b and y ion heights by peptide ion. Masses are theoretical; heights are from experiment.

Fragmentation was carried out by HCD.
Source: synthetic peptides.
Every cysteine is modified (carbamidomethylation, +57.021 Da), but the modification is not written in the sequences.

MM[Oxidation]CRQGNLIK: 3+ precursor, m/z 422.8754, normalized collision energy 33
147.113	100	y1
260.197	30	y2
279.083	10	b2
298.111	3	b4++
362.140	3	b5++
373.281	5	y3
390.651	4	b6++
414.756	5	y7++
447.673	30	b7++
487.324	7	y4
494.771	45	y8++
504.215	6	b8++
544.345	8	y5
568.289	42	y9++
672.404	3	y6
780.295	3	b6
894.338	23	b7
1007.422	5	b8

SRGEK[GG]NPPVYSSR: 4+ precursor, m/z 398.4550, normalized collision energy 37
175.119	27	y1
244.140	7	b2
256.627	2	y4++
262.151	15	y2
295.151	2	b7+++
301.162	3	b3
336.675	18	b5++
349.183	76	y3
354.687	3	y6++
393.696	18	b6++
403.214	4	y7++
430.204	22	b4
442.223	25	b7++
490.749	9	b8++
512.246	100	y4
540.283	6	b9++
611.315	18	y5
672.342	16	b5
708.367	13	y6
786.385	34	b6
805.420	2	y7
883.438	6	b7

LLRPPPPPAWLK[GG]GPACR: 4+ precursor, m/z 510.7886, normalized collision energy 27
175.119	2	y1
227.175	6	b2
240.668	12	b4++
280.634	1	y5++
289.195	65	b5++
335.150	2	y2
337.721	68	b6++
383.277	5	b3
386.247	16	b7++
401.703	2	y6++
434.774	2	b8++
456.240	2	y11+++
458.245	4	y7++
480.329	17	b4
503.239	11	y4
551.285	13	y8++
560.261	40	y5
563.332	3	b10++
577.382	3	b5
586.803	6	y9++
605.326	5	y15+++
635.330	100	y10++
683.856	94	y11++
732.382	13	y12++
802.399	19	y6
915.483	8	y7
939.577	3	b9
1101.562	5	y8

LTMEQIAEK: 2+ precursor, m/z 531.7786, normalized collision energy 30
147.113	8	y1
215.139	35	b2
276.155	6	y2
347.193	19	y3
424.713	10	y7++
460.277	12	y4
475.237	6	y8++
588.335	19	y5
603.281	4	b5
717.378	45	y6
848.418	100	y7
949.466	47	y8

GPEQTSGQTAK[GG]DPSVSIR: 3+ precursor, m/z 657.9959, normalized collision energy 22
155.081	28	b2
175.119	4	y1
284.124	28	b3
329.698	66	y6++
375.235	16	y3
387.211	12	y7++
412.183	31	b4
474.303	8	y4
508.280	41	y8++
513.230	20	b5
543.799	29	y9++
561.336	17	y5
594.323	41	y10++
600.286	28	b11++
686.863	41	y12++
730.379	73	y13++
773.415	96	y7
780.902	100	y14++
785.342	18	b8
844.932	43	y15++
886.390	13	b9
899.434	7	b17++
909.453	43	y16++
957.427	24	b10
1015.553	25	y8
1086.590	7	y9
1314.592	14	b12

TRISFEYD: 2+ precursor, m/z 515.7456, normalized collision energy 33
134.045	16	y1
258.156	4	b2
297.108	22	y2
371.240	2	b3
458.272	7	b4
605.341	19	b5
734.383	100	b6
897.446	8	b7

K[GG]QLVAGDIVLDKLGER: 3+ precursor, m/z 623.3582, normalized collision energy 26
175.119	11	y1
301.685	9	y5++
359.198	5	y6++
361.183	7	y3
371.204	20	b2
413.725	5	b7++
415.740	11	y7++
465.274	9	y8++
470.267	6	b8++
474.267	12	y4
484.288	16	b3
519.801	6	b9++
521.816	20	y9++
579.330	4	y10++
583.356	12	b4
602.362	9	y5
607.841	13	y11++
643.359	40	y12++
654.393	5	b5
692.893	47	y13++
717.389	21	y6
749.435	100	y14++
754.446	5	b13++
813.465	19	y15++
826.442	24	b7
830.473	28	y7
847.478	8	b15++
929.541	10	y8
939.526	20	b8
1038.594	11	b9
1151.678	3	b10
1266.705	4	b11

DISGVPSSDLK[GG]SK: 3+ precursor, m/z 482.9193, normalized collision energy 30
147.113	2	y1
229.118	15	b2
234.145	5	y2
316.150	2	b3
373.172	3	b4
472.240	5	b5
476.283	12	y3
488.259	100	y8++
537.793	3	y9++
589.367	8	y4
704.394	6	y5
791.426	13	y6
878.458	17	y7
975.511	31	y8

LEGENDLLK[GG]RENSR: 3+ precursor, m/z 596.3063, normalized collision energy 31
175.119	2	y1
243.134	11	b2
376.194	1	y3
429.198	1	b4
452.241	2	y6++
508.783	3	y7++
565.325	10	y8++
622.839	4	y9++
679.860	14	y10++
744.382	8	y11++
772.892	100	y12++
837.414	36	y13++

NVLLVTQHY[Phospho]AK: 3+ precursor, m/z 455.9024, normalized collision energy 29
147.113	17	y1
214.119	54	b2
218.150	6	y2
299.623	7	y4++
327.203	17	b3
363.652	2	y5++
414.176	62	y6++
461.180	33	y3
463.710	84	y7++
520.252	86	y8++
576.794	95	y9++
598.238	56	y4
626.328	5	y10++
726.297	5	y5
827.345	100	y6
926.413	66	y7
1039.497	7	y8

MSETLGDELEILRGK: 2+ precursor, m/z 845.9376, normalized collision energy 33
147.113	2	y1
204.134	3	y2
219.080	14	b2
348.122	9	b3
360.235	10	y3
449.170	13	b4
473.319	14	y4
479.290	1	y8++
562.254	2	b5
565.314	4	y10++
586.404	15	y5
621.856	6	y11++
672.380	9	y12++
715.446	17	y6
734.303	1	b7
736.901	5	y13++
780.417	7	y14++
828.530	16	y7
957.573	26	y8
1072.600	20	y9
1105.472	1	b10
1129.621	100	y10
1242.705	34	y11
1343.753	17	y12
1472.796	5	y13
1487.741	1	b13
1559.828	4	y14

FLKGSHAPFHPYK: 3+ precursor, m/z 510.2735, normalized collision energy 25
147.113	15	y1
261.160	16	b2
310.176	3	y2
335.687	68	b6++
371.206	63	b7++
394.708	56	y6++
407.229	35	y3
430.227	20	y7++
493.266	3	b9++
498.756	5	y8++
533.308	2	b5
542.272	2	y9++
544.288	8	y4
561.796	26	b10++
570.783	25	y10++
610.322	4	b11++
634.830	93	y11++
670.367	21	b6
691.372	22	y12++
691.854	26	b12++
741.404	28	b7
788.409	100	y6
859.446	13	y7
985.525	4	b9